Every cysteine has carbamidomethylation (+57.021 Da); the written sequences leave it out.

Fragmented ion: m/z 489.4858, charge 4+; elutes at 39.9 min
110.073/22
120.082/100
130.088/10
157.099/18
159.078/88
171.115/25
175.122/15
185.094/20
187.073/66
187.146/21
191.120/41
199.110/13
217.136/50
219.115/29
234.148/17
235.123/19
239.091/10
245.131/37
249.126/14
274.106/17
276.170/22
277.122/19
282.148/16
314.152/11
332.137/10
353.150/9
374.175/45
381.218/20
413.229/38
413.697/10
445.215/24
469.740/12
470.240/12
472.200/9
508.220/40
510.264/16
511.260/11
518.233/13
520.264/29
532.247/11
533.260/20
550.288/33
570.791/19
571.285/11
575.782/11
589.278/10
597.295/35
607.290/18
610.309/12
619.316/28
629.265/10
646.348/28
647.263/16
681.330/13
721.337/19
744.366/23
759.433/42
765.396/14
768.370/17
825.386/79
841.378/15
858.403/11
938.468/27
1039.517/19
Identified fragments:
175.12 → y1
276.17 → y2
413.23 → y3
550.29 → y4
681.33 → y5
768.37 → y6
825.39 → y7
938.47 → y8
469.74 → y8^2+
1039.52 → y9
520.26 → y9^2+
570.79 → y10^2+
619.32 → y11^2+
187.07 → b2
274.11 → b3
518.23 → b5
647.26 → b6
533.26 → y4-NH3
511.26 → y9-H2O^2+
610.31 → y11-H2O^2+
353.15 → b4-H2O
629.27 → b6-H2O
159.08 → a2
157.10 → int. SP-CO
171.12 → int. LG
185.09 → int. SP
199.11 → int. PT
217.14 → int. PF-CO
245.13 → int. PF
249.13 → int. FE-CO
277.12 → int. FE
374.18 → int. PFE
445.22 → int. PFEA
110.07 → Imm-H
120.08 → Imm-F
470.24 → y8^2+ 13C
Peptide: DASPFEAPTTLGSMHHTR
Posterior probability: 99%
PTMs: none
Calculated mass: 1953.9003 Da
Mass error: +7.0 ppm
Organism: Homo sapiens
Neutral mass: 1953.914 Da
Residues the ladder does not order: D1-A2, P4-F5

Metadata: The sample was prepared from Homo sapiens. The proteins had been digested by trypsin. MS2 fragmentation method: HCD.